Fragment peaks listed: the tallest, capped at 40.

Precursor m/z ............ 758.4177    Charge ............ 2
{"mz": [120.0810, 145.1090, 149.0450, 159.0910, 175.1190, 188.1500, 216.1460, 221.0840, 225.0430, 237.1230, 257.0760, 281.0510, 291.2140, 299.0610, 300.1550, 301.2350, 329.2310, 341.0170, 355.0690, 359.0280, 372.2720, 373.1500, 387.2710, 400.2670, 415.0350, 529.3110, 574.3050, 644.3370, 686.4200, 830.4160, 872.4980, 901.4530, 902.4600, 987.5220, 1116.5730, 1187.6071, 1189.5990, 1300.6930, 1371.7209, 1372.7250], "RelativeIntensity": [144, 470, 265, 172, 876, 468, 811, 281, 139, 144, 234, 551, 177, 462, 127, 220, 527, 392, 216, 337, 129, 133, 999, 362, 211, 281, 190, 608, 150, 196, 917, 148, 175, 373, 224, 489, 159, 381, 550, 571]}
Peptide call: [+144.1021]-ALAEDWALDLVR
Match confidence: 99%
Mods: an iTRAQ 4-plex tag on the N-terminus
Elemental formula: C66[13C]3H110N17[15N]O20
Calculated mass: 1514.8215 Da
Precursor mass error: -0.4 ppm
Share of listed intensity explained: 64%
Protein: Adenylyltransferase and sulfurtransferase MOCS3 (Mocs3, A2BDX3)
Position in protein: 160-171
Taxon: Mus musculus
Neutral mass: 1514.821 Da
Residues the ladder does not order: L8-D9, L10-V11
Interpreted peaks: 387.2710 [y3], 872.4980 [y7], 175.1190 [y1], 216.1460 [b1], 644.3370 [b5], 329.2310 [b2], 1187.6071 [y10], 145.1090 [tag ion], 188.1500 [a1], 1300.6930 [y11], 987.5220 [y8], 400.2670 [b3], 529.3110 [b4], 1116.5730 [y9], 301.2350 [a2], 830.4160 [b6], 159.0910 [immonium W], 686.4200 [y6], 901.4530 [b7], 373.1500 [DWA internal], 372.2720 [a3], 300.1550 [ALD internal]

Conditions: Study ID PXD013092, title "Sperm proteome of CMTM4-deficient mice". The sample originates from Mus musculus. Recorded for this sample: material: sperm; itraq mix: Cmtm4 knockout and wild type. Proteolysis was carried out with trypsin. Recorded on Q Exactive.